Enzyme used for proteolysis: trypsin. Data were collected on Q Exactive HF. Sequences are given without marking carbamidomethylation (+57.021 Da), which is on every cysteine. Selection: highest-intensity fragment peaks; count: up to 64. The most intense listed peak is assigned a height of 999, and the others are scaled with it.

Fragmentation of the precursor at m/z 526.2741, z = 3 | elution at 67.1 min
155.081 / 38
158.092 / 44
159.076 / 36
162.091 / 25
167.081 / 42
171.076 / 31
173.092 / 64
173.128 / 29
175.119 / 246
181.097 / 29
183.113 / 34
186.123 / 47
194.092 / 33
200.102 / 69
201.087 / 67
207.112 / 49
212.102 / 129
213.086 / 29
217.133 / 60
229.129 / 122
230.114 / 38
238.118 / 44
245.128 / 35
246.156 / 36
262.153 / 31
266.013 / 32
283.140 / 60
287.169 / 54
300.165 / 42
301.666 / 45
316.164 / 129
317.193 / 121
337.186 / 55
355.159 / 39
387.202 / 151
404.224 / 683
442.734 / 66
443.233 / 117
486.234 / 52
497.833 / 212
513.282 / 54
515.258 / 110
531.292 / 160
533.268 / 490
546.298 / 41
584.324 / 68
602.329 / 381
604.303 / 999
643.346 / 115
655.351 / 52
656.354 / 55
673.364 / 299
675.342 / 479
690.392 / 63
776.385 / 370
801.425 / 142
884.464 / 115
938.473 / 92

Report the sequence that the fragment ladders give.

Converting the precursor at m/z 526.2741 (3+) to neutral mass gives 1575.800 Da.

y ladder, starting at 19.018 for water plus a proton, read from the C-terminus:
y1 175.119: +156.101 = R
y2 246.156: +71.037 = A
y3 317.193: +71.037 = A
y4 404.224: +87.031 = S
y5 533.268: +129.044 = E
y6 604.303: +71.035 = A
y7 675.342: +71.039 = A
y8 776.385: +101.043 = T
Remainder from the last y ion to MH+: 800.42 = residues not identified by this step

With a proton (1.007) as the starting point, the b ladder from the N-terminus reads:
b2 186.123: +185.116 = a gap that may be G + K (this step gives no order)
b3 287.169: +101.046 = T
b5 531.292: +244.123 = a gap that may be F + P, or L/I + M (this step gives no order)
b6 602.329: +71.037 = A
b7 673.364: +71.035 = A
b8 801.425: +128.061 = Q

Combined: {185.116}T{244.123}AAQTAAESAAR. These steps give only the mass of each gap.

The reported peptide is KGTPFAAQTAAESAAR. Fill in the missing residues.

Gap 185.116 -> KG (185.116)
Gap 244.123 -> PF (244.121)
Its calculated mass is 1575.801 Da, and the precursor gives 1575.800.

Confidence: secure, 99%
Marked peaks: 604.303 y6+, 404.224 y4+, 533.268 y5+, 675.342 y7+, 602.329 b6+, 776.385 y8+, 673.364 b7+, 175.119 y1+, 531.292 b5+, 387.202 y4-NH3+, 801.425 b8+, 212.102 internal QT-H2O, 316.164 internal PFA, 229.129 y2-NH3+, 317.193 y3+, 884.464 b9-H2O+, 515.258 y5-H2O+, 200.102 internal AQ, 584.324 b6-H2O+, 201.087 internal AE, 442.734 b9-H2O++, 173.092 internal TA, 217.133 internal PF-CO, 337.186 b7++, 287.169 b3+, 513.282 b5-H2O+, 655.351 b7-H2O+, 186.123 b2+, 301.666 b6++, 158.092 y1-NH3+, 300.165 y3-NH3+, 230.114 internal QT, 155.081 internal TA-H2O, 159.076 internal GT, 246.156 y2+, 245.128 internal PF